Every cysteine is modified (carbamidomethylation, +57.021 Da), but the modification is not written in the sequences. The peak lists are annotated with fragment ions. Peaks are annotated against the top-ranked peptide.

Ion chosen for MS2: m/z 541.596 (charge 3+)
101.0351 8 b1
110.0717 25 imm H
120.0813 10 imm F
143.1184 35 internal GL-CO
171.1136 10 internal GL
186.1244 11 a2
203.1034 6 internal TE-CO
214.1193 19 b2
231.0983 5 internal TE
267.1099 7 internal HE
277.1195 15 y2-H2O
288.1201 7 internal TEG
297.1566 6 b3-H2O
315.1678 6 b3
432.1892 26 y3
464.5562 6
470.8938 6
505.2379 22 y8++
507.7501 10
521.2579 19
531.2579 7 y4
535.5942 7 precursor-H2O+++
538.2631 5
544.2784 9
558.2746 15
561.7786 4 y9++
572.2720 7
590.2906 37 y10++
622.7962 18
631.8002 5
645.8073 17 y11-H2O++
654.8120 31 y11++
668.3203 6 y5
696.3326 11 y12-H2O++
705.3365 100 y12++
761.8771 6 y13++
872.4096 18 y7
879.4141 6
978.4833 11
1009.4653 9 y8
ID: (carb)-GLTEGLHGFHVHEF (confidence 0.99)
PTMs: carbamylation on the N-terminus
Formula: C74H103N21O21
Backbone bonds with an ion: 10 of 13
Source protein: Superoxide dismutase [Cu-Zn] (SOD1, P00441)
Position in protein: 38-51
Protein's organism: Homo sapiens
Residues whose order the peaks leave open: G8-F9, H12-F14

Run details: The sample was sourced from Homo sapiens. The sample: clinical group: histologically normal; time: adult; material: heart; extract: basic reversed-phase peptide fractionation; method: basic reversed-phase fractionation, LTQ Orbitrap Velos; fraction: 25. Fragmentation used: HCD.